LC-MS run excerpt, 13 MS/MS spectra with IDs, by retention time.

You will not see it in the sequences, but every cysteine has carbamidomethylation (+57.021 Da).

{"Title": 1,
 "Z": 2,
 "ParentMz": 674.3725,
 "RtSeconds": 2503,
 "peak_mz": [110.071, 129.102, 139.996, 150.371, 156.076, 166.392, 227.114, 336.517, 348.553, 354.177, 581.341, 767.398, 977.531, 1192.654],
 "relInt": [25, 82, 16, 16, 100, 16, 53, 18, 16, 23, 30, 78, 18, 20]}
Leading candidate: AKGNPIPATSAIAH
Match confidence: strong
Matched peaks: imm(H) (110.071), y_1 (156.076), y_2 (227.114), b_4-NH3 (354.177), b_6 (581.341), y_8 (767.398), y_10 (977.531), b_13 (1192.654)

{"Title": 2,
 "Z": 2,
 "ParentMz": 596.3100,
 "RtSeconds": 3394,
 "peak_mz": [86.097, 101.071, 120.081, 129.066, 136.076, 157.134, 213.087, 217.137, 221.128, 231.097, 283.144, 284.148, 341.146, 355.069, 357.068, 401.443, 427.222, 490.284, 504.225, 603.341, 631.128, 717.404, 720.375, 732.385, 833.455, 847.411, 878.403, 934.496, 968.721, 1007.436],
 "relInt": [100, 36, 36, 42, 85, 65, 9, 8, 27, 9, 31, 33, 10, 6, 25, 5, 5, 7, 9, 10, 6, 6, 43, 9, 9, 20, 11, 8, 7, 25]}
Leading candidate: GAETITETIEK
Match confidence: very strong
Matched peaks: imm(L/I) (86.097), a_2 (101.071), b_2 (129.066), b_4-H2O (341.146), y_4 (490.284), y_6 (720.375), y_7 (833.455), y_8 (934.496)

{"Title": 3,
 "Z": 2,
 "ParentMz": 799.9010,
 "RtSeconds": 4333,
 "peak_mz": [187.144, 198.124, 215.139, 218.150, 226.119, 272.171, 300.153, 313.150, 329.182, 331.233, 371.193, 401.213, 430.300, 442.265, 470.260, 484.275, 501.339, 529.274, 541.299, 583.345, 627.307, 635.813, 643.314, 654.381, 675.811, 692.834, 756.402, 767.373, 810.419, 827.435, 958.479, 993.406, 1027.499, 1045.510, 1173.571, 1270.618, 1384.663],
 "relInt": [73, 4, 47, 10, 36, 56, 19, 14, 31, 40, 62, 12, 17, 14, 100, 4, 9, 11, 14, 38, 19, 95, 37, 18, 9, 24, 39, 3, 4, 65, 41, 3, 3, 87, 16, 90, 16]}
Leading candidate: TINPQSMALNQEPR
Match confidence: very strong
Matched peaks: a_2 (187.144), int(PQ-CO) (198.124), b_2 (215.139), int(PQ) (226.119), y_2 (272.171), int(PQS) (313.150), b_3 (329.182), y_3 (401.213), y_4 (529.274), y_11-NH3++ (627.307), y_11++ (635.813), y_5 (643.314), y_12++ (692.834), y_6 (756.402), y_7-NH3 (810.419), y_7 (827.435), y_8 (958.479), y_9-H2O (1027.499), y_9 (1045.510), y_10 (1173.571), y_11 (1270.618), y_12 (1384.663)

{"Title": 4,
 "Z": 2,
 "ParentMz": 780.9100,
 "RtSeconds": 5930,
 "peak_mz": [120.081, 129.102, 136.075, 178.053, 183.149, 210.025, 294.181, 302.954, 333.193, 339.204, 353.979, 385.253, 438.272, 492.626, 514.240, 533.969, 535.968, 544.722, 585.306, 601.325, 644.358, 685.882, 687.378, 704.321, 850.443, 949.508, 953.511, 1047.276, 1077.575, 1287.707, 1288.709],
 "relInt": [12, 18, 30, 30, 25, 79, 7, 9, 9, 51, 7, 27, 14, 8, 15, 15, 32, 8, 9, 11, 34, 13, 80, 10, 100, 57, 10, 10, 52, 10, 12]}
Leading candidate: DGTPLQVYGSGTPLR
Match confidence: strong
Matched peaks: imm(Y) (136.075), int(PLQ) (339.204), y_3 (385.253), int(PLQV) (438.272), y_12++ (644.358), y_13-H2O++ (685.882), y_7 (687.378), y_8 (850.443), y_9 (949.508), y_10 (1077.575), y_12 (1287.707), y_12 isotope (1288.709)

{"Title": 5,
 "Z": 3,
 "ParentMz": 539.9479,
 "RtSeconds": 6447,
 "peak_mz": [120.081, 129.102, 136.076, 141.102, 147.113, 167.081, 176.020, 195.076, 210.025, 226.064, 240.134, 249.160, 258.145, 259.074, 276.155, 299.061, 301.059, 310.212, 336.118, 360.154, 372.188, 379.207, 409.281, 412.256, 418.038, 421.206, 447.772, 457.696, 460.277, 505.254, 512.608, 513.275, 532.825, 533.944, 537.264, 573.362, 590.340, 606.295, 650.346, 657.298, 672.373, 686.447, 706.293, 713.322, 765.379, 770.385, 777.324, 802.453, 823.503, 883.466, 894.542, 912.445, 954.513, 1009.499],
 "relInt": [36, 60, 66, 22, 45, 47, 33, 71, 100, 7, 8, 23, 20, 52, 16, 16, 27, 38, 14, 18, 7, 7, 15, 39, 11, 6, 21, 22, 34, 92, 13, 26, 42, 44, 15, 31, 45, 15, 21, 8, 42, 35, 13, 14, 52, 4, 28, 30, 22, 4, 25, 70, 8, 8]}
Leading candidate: QM[Oxidation]YDGIAHLIALEK
Match confidence: very strong
Matched peaks: y_1-H2O (129.102), imm(Y) (136.076), y_1 (147.113), y_2-H2O (258.145), b_2-NH3 (259.074), y_2 (276.155), int(YDG) (336.118), int(GIAH) (379.207), y_7++ (412.256), y_8++ (447.772), b_8-H2O++ (457.696), y_4 (460.277), y_10++ (532.825), parent-H2O+++ (533.944), y_5 (573.362), y_11++ (590.340), b_11-H2O++ (606.295), y_6 (686.447), b_6-H2O (706.293), b_7-H2O (777.324), y_7 (823.503), y_8 (894.542)

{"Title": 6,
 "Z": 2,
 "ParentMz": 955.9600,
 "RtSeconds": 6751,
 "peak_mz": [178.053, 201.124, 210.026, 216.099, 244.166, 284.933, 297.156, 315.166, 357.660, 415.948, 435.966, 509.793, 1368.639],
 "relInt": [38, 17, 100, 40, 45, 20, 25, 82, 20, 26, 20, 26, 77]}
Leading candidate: NTVVEFSDETFGNNIPK
Match confidence: strong
Matched peaks: int(TV) (201.124), b_2 (216.099), y_2 (244.166), b_3-H2O (297.156), b_3 (315.166), y_12 (1368.639)

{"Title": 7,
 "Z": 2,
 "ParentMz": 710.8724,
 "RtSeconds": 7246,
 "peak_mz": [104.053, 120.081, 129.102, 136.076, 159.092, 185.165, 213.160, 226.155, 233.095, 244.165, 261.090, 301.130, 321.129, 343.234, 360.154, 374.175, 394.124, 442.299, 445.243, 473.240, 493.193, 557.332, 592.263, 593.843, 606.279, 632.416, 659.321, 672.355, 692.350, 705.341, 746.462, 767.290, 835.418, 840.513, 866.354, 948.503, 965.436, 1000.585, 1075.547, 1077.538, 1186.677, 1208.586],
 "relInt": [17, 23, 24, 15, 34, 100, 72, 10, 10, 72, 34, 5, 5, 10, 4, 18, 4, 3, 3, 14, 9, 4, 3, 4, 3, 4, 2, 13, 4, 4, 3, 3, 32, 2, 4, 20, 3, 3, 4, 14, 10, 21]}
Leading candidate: IVMELYDDVVPK
Match confidence: very strong
Matched peaks: imm(M) (104.053), y_1-H2O (129.102), imm(Y) (136.076), a_2 (185.165), b_2 (213.160), y_2-H2O (226.155), int(ME-CO) (233.095), y_2 (244.165), int(ME) (261.090), y_3 (343.234), int(MEL) (374.175), int(YDD) (394.124), y_4 (442.299), b_4 (473.240), int(YDDV) (493.193), y_5 (557.332), y_6 (672.355), y_7 (835.418), y_8 (948.503), y_9 (1077.538), y_10 (1208.586)

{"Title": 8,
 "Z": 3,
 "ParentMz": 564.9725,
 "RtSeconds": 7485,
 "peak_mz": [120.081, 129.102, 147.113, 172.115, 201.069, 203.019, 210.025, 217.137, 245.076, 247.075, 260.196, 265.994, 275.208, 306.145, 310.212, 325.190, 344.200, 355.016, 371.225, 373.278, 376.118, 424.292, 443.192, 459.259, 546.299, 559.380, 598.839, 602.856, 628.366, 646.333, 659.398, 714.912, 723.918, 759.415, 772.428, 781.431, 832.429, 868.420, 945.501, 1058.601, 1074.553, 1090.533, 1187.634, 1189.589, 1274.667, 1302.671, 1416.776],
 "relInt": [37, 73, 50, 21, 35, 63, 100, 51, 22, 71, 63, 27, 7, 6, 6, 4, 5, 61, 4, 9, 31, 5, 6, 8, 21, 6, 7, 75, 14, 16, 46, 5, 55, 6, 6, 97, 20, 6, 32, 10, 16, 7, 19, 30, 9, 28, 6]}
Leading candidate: MDELGLFRGDSVILK
Match confidence: very strong
Matched peaks: imm(F) (120.081), y_1-H2O (129.102), y_1 (147.113), int(DE) (245.076), b_2 (247.075), y_2 (260.196), y_3 (373.278), b_3 (376.118), y_5 (559.380), y_11++ (602.856), y_12++ (659.398), y_13-H2O++ (714.912), y_13++ (723.918), y_14-H2O++ (772.428), y_14++ (781.431)

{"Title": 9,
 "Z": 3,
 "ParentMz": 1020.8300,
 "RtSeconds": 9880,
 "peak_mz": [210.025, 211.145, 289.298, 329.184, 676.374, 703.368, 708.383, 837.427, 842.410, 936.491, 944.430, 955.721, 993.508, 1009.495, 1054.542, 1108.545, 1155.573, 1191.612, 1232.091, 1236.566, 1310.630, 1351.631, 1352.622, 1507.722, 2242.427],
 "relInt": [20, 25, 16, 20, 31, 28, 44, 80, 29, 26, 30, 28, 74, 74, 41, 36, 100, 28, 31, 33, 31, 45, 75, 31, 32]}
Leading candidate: SDLESNHIISLTGWGVDENGVEYWIAR
Match confidence: strong
Matched peaks: y_5 (708.383), y_6 (837.427), y_7 (936.491), y_8 (993.508), b_9 (1009.495), b_11-H2O (1191.612), y_11 (1351.631), y_13 (1507.722)

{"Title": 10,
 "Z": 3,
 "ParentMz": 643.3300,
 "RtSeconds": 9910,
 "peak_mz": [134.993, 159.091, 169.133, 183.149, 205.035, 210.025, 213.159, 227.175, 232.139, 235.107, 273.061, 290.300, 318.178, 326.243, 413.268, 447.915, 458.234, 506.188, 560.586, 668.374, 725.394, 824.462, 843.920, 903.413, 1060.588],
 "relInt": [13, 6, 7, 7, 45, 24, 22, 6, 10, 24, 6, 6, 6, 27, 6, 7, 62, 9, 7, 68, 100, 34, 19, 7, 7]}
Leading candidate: DFDQVLDSALVGPIPEGR
Match confidence: strong
Matched peaks: int(VL) (213.159), y_2 (232.139), a_2 (235.107), y_4 (458.234), b_4 (506.188), y_6 (668.374), y_7 (725.394), y_8 (824.462)

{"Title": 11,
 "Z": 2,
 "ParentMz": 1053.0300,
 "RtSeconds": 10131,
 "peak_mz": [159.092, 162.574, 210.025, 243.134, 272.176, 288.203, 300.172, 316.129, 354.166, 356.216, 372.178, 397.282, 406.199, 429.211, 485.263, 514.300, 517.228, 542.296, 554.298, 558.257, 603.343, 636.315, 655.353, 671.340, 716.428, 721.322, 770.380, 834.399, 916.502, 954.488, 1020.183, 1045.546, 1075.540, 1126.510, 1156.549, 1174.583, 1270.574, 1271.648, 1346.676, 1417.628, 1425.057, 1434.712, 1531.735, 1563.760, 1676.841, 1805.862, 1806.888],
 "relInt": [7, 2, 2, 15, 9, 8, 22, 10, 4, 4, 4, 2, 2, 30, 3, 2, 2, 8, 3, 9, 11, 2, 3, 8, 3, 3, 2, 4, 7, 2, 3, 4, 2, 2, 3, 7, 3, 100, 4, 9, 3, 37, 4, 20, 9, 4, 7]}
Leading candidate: IWELEYPEEAEISLDRL
Match confidence: very strong
Matched peaks: imm(W) (159.092), int(EL) (243.134), a_2 (272.176), y_2 (288.203), b_2 (300.172), int(WE) (316.129), int(ELE-H2O) (354.166), int(ELE) (372.178), int(LEY) (406.199), b_3 (429.211), a_4 (514.300), b_4 (542.296), int(WELE) (558.257), y_5 (603.343), y_11++ (636.315), b_5 (671.340), y_6 (716.428), b_6 (834.399), y_8 (916.502), y_9 (1045.546), y_10 (1174.583), y_11 (1271.648), y_12 (1434.712), y_13 (1563.760), y_14 (1676.841), y_15 (1805.862)

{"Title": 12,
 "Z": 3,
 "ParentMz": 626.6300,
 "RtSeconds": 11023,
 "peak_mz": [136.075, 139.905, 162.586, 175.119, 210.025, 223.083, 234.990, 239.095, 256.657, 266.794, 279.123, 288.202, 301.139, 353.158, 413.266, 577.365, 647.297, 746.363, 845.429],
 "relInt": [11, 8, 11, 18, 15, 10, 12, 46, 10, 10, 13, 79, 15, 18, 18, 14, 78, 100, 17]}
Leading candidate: LDFYEYAMVVEDDLR
Match confidence: strong
Matched peaks: imm(Y) (136.075), y_1 (175.119), y_2 (288.202), y_5 (647.297), y_6 (746.363), y_7 (845.429)

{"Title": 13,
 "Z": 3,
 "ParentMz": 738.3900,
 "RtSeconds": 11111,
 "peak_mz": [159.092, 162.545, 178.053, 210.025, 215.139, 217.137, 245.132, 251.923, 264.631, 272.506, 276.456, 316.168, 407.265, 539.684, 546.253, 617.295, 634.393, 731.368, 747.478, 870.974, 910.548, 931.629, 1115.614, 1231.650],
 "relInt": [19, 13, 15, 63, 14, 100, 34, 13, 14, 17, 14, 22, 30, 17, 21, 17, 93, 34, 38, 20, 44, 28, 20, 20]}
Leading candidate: MIAPTFEALSNQYLGAVFLK
Match confidence: strong
Matched peaks: a_2 (217.137), b_2 (245.132), b_3 (316.168), y_3 (407.265), int(PTFEA) (546.253), y_6 (634.393), y_7 (747.478), y_8 (910.548)

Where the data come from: Sample origin: Caenorhabditis elegans. Experimental condition: material: whole worms; extract: tryptic digest of worm lysate. The proteins had been digested by trypsin. Data were collected on Q Exactive.